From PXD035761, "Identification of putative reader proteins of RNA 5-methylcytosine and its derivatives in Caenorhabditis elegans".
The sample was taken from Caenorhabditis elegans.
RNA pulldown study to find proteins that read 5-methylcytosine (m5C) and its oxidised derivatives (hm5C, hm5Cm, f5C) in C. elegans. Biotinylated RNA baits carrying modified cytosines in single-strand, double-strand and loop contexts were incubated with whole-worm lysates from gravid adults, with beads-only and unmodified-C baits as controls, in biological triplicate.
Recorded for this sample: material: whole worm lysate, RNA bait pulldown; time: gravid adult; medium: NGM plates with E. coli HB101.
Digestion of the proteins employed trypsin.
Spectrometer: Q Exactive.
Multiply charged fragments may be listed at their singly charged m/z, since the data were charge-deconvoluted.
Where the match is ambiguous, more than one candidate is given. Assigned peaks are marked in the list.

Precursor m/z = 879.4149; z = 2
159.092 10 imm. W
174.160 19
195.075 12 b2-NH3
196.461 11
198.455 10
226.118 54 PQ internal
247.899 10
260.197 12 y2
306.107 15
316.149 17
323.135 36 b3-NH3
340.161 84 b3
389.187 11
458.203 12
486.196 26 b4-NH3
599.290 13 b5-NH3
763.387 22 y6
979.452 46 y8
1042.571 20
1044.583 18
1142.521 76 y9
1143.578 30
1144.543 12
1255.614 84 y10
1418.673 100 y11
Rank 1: NPQYLYSEGWMELK 90%
PTMs: none
Formula: C81H116N18O24S
Monoisotopic mass: 1756.8131 Da
Error: +1.2 ppm
Explained intensity: 76%
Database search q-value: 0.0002
Protein match: Activator of basal transcription 1 (CELE_F57B10.8, O44734)
Protein positions: 123-136
Order taken from the database: N1-Q3, S7-E8, G9-E12, L13-K14